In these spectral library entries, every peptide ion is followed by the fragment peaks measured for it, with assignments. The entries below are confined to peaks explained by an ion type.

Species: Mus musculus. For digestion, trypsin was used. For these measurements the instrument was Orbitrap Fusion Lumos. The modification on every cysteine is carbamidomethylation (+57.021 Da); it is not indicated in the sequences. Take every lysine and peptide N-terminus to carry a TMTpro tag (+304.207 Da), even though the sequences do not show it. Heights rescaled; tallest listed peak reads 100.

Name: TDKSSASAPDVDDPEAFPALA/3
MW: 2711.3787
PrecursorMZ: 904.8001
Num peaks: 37
120.0806 18 imm F
141.1020 23 AP-CO internal
169.0970 49 AP internal
185.0918 5 PD-CO internal
185.1284 4 y2-H2O
199.1074 12 PE-CO internal
203.1389 7 y2
213.0868 15 PD internal
227.1023 31 PE internal
245.1283 7 FP internal
282.1810 20 PAL internal
298.1395 22 PEA internal
305.2142 18 intact tag
312.1550 5 PDV internal
316.1649 6 AFP internal
342.1284 4 DPE internal
371.2289 28 y4
427.1827 9 PDVD internal
429.2500 4 FPAL internal
521.2881 13 b2
542.2089 23 PDVDD internal
564.3300 5 b5 2+
599.8491 9 b6 2+
882.9686 4 b12-H2O 2+
1040.6219 6 b4
1257.7283 3 a7
1267.7141 19 b7-H2O
1285.7235 42 b7
1328.7643 13 a8
1338.7513 21 b8-H2O
1356.7606 90 b8
1568.8409 48 b10
1667.9059 15 b11
1782.9319 28 b12
1879.9507 12 b13-H2O
1897.9612 100 b13
2124.0542 6 b15
How sure: secure

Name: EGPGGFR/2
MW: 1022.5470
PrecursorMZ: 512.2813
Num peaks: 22
112.0868 10 imm R-NH3
120.0806 46 imm F
158.0923 26 y1-NH3
175.1188 58 y1
212.1028 21 GPG internal
269.1242 10 GPGG internal
305.1606 14 y2-NH3
305.2144 12 intact tag
322.1842 7 y2
359.1711 10 PGGF internal
362.1815 13 y3-NH3
379.2072 7 y3
406.2620 8 a1
419.2033 10 y4-NH3
434.2567 24 b1
491.2784 30 b2
516.2563 27 y5-NH3
533.2828 17 y5
573.2776 57 y6-NH3
590.3042 100 y6
645.3530 8 b4
702.3737 24 b5
How sure: secure

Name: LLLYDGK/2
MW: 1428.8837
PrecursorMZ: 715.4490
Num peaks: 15
136.0753 30 imm Y
305.2141 69 intact tag
390.3030 41 a1
418.2975 100 b1
451.3194 74 y1
503.3866 8 a2
508.3408 55 y2
531.3818 60 b2
623.3674 19 y3
644.4659 37 b3
786.4302 22 y4
807.5298 6 b4
899.5143 18 y5
922.5556 27 b5
1012.5972 13 y6
How sure: secure

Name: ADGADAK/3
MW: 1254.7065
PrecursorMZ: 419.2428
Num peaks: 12
258.1082 8 ADA internal
305.2142 42 intact tag
348.2563 9 a1
376.2513 41 b1
451.3195 100 y1
491.2780 39 b2
522.3564 18 y2
548.2993 68 b3
591.3414 16 a4
601.3260 4 b4-H2O
619.3362 13 b4
734.3630 15 b5
How sure: secure

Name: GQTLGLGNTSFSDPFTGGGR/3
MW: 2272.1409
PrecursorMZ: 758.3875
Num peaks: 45
120.0807 8 imm F
143.1178 3 LG-CO internal
158.0924 2 y1-NH3
171.1128 2 LG internal
172.0717 1 GN internal
175.1189 4 y1
198.0872 1 NT-H2O internal
207.1127 2 SF-CO internal
216.0979 3 NT internal
217.1335 5 PF-CO internal
235.1077 2 SF internal
245.1284 3 PF internal
255.1089 2 GNT-H2O internal
272.1358 1 y3-NH3
273.1194 3 GNT internal
289.1621 1 y3
305.2146 4 intact tag
329.1566 1 y4-NH3
362.2360 4 b1
430.2047 2 y5-NH3
447.2310 6 y5
462.2998 3 a2
490.2945 12 b2
563.3477 4 a3
573.3314 8 b3-H2O
591.3422 28 b3
594.2997 4 y6
673.3416 2 y7-H2O
674.3265 5 y7-NH3
676.4307 5 a4
686.4153 5 b4-H2O
691.3524 100 y7
704.4261 13 b4
743.4384 1 b5-H2O
761.4473 42 b5
806.3785 4 y8
846.5361 4 a6
874.5311 8 b6
893.4103 10 y9
931.5524 6 b7
1040.4783 10 y10
1045.5935 3 b8
1127.5103 9 y11
1228.5585 2 y12
1399.6245 2 y14
How sure: secure